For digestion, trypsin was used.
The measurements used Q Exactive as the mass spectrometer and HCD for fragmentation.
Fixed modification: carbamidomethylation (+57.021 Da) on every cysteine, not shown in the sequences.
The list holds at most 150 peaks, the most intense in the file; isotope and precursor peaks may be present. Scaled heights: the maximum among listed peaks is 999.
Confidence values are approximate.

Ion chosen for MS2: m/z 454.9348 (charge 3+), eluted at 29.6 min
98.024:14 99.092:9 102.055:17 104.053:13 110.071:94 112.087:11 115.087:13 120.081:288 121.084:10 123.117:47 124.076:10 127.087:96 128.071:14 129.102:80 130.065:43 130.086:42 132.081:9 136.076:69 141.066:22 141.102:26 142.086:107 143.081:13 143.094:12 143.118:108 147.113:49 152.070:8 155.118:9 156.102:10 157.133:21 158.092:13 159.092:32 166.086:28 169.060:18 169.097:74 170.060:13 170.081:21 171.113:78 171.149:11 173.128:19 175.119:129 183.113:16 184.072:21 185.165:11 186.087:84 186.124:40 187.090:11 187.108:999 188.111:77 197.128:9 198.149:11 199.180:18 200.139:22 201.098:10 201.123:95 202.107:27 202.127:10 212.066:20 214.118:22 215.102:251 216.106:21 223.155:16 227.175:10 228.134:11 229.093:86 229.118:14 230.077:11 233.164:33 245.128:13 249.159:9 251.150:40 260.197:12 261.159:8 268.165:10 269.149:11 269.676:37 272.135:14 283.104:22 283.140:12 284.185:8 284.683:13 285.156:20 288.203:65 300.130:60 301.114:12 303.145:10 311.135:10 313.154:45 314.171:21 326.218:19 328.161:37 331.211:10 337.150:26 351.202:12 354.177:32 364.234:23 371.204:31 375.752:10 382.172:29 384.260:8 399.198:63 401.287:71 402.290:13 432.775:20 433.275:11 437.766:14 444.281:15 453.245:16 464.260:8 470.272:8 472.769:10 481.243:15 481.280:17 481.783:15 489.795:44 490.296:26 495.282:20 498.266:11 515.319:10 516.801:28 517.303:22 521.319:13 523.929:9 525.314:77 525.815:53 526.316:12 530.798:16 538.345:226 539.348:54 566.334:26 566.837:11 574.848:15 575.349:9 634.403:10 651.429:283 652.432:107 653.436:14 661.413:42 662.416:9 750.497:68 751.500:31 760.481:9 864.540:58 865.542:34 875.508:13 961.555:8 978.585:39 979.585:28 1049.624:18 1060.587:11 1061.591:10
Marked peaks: y1 = 175.119, y2 = 288.203, y3 = 401.287, y4 = 538.345, y4²⁺ = 269.676, y5 = 651.429, y5²⁺ = 326.218, y6 = 750.497, y6²⁺ = 375.752, y7 = 864.540, y7²⁺ = 432.775, y8 = 978.585, y8²⁺ = 489.795, y9 = 1049.624, y9²⁺ = 525.314, y10²⁺ = 574.848, b2 = 215.102, b3 = 314.171, y1-NH3 = 158.092, y3-NH3 = 384.260, y4-NH3 = 521.319, y5-NH3 = 634.403, y8-NH3 = 961.555, y8-NH3²⁺ = 481.280, y9-NH3²⁺ = 516.801, y10-NH3²⁺ = 566.334, b5-H2O = 481.243, a2 = 187.108, VA-CO internal = 143.118, VA internal = 171.113, AN internal = 186.087, NV-CO internal = 186.124, LL-CO internal = 199.180, NN-CO internal = 201.098, NV internal = 214.118, IH-CO internal = 223.155, LL internal = 227.175, NN internal = 229.093, IH internal = 251.150, VAN internal = 285.156, ANN internal = 300.130, NNV internal = 328.161, IHL internal = 364.234, VANN internal = 399.198, NVIH internal = 464.260, imm H = 110.071, imm R-NH3 = 112.087, AN internal M+1 = 187.090, a2 M+1 = 188.111, b2 M+1 = 216.106, y3 M+1 = 402.290, y7²⁺ M+1 = 433.275, y8-NH3²⁺ M+1 = 481.783, y8²⁺ M+1 = 490.296, y9-NH3²⁺ M+1 = 517.303, y9²⁺ M+1 = 525.815, y9²⁺ M+2 = 526.316, y4 M+1 = 539.348, y10-NH3²⁺ M+1 = 566.837, y10²⁺ M+1 = 575.349, y5 M+1 = 652.432, y5 M+2 = 653.436, y6 M+1 = 751.500, y7 M+1 = 865.542, y8 M+1 = 979.585
Call: DVVANNVIHLLR (0.99)
Modified residues: none | Monoisotopic mass: 1361.7779 Da | Matched intensity: 65% | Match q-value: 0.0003